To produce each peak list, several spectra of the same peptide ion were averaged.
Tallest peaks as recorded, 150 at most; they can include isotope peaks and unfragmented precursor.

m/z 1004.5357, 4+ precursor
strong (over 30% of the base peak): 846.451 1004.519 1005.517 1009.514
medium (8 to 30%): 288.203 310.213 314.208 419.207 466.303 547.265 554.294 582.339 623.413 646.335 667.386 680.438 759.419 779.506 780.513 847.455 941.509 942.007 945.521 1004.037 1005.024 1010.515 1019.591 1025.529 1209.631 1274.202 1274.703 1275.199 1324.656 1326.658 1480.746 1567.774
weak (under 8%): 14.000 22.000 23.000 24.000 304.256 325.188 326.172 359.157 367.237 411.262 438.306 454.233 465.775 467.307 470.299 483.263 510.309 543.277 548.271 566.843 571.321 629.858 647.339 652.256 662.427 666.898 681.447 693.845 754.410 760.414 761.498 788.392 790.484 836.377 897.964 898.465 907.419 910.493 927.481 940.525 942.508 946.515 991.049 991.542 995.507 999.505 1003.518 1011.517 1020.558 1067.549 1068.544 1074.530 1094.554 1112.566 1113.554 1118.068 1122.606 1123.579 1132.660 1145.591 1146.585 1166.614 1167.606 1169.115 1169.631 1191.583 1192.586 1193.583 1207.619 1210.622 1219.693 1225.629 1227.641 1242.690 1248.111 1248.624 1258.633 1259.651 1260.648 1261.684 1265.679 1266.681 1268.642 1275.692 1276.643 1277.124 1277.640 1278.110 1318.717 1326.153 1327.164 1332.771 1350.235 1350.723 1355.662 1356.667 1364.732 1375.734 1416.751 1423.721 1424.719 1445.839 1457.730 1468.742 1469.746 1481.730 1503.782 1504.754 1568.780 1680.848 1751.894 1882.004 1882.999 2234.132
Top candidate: VINDKGENGWLEIPIDQLVPGDIIKLAAGDM[Oxidation]IPADLR
P(correct): 0.90
Theoretical neutral mass: 4014.1136 Da
Share of listed intensity explained: 25%
Backbone bonds with an ion: 12 of 36
Organism: Escherichia coli
Peaks accounted for:
mz,ion
288.203,y2
310.213,int LVP
326.172,int PID
367.237,int LVPG
454.233,int PIDQ
470.299,int DIIK
554.294,y5-NH3
571.321,y5
667.386,y6-NH3
927.481,b9
941.509,y18++
942.007,y18++ iso1
942.508,y18++ iso2
991.049,y19++
991.542,y19++ iso1
1009.514,b18-NH3++
1010.515,y10-CH4SO
1011.517,y10-CH4SO iso1
1067.549,b19++
1074.530,y10
1113.554,b10
1145.591,y11
1146.585,y11 iso1
1169.115,y22++
1169.631,y22++ iso1
1258.633,y12
1259.651,y12 iso1
1265.679,y24-NH3++
1274.202,y24++
1274.703,y24++ iso1
1275.199,y24++ iso2
1275.692,y24++ iso3
1355.662,b12
1356.667,b12 iso1
1468.742,b13
1469.746,b13 iso1
1882.004,y18
1882.999,y18 iso1

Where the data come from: Sample origin: Escherichia coli. Acquired with HCD fragmentation.